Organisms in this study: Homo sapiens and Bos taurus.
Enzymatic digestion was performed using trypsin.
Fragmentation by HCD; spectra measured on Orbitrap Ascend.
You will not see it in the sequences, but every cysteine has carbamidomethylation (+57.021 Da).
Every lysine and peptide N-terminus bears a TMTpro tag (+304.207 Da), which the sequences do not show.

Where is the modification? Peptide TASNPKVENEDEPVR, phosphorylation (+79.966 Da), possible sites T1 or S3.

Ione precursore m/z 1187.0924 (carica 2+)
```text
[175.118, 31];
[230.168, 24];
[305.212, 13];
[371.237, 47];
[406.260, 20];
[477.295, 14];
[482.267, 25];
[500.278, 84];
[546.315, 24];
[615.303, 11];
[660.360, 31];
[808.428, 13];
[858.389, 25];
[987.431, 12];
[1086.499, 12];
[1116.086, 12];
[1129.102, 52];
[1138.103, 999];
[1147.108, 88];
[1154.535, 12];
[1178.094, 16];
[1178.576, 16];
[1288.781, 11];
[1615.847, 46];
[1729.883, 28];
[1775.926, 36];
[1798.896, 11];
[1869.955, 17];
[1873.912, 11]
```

Site: S3. Peptide: TAS(ph)NPKVENEDEPVR. For b1 at 406.260 and b2 at 477.295, S3 gives a match and placement on T1 gives none.

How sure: 0.99
Labelled peaks: 175.118 [y1] | 371.237 [y3] | 500.278 [y4] | 615.303 [y5] | 858.389 [y7] | 987.431 [y8] | 1086.499 [y9] | 1615.847 [y11] | 808.428 [y11++] | 1729.883 [y12] | 406.260 [b1] | 477.295 [b2] | 1873.912 [b11] | 482.267 [y4-H2O] | 1798.896 [y13-H3PO4] | 1869.955 [y14-H3PO4] | 546.315 [b3-H3PO4] | 660.360 [b4-H3PO4] | 1288.781 [b7-H3PO4] | 1775.926 [b11-H3PO4] | 1138.103 [precursor-H3PO4++] | 1178.094 [precursor-H2O++] | 1178.576 [precursor-NH3++] | 305.212 [whole tag]